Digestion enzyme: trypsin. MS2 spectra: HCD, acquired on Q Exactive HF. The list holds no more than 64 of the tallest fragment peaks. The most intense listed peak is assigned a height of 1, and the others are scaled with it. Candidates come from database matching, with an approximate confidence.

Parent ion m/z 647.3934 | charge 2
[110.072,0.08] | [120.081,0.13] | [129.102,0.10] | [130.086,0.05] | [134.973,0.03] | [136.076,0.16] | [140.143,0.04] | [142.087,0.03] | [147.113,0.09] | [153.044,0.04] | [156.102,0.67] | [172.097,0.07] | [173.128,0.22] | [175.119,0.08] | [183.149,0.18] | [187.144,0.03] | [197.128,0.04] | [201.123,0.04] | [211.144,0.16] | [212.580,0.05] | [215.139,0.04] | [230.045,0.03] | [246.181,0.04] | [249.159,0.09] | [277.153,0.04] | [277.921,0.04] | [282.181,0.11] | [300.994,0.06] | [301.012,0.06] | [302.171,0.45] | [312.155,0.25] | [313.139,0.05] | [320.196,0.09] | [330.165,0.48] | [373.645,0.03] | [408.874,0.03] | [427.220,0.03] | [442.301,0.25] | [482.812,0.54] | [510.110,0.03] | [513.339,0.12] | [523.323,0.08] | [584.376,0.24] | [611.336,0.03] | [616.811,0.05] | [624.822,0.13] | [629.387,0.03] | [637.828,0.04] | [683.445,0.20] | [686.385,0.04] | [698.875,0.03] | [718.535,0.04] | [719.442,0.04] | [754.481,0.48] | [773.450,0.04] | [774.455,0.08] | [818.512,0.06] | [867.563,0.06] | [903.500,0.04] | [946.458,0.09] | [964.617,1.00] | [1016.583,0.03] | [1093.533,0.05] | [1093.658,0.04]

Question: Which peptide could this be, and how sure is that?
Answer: K[Lactyl]EPLAVAAPVVK
Match confidence: 0.90
Other candidates: n/a

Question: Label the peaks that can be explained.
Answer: 147.113 (y1); 246.181 (y2); 442.301 (y4); 513.339 (y5); 584.376 (y6); 683.445 (y7); 754.481 (y8); 867.563 (y9); 964.617 (y10); 482.812 (y10^2); 1093.658 (y11); 330.165 (b2); 427.220 (b3); 611.336 (b5); 129.102 (y1-18); 130.086 (y1-17); 312.155 (b2-18); 313.139 (b2-17); 173.128 (a1); 302.171 (a2); 183.149 (internal PL-28); 197.128 (internal PV); 211.144 (internal PL); 282.181 (internal PLA); 523.323 (internal PLAVAA)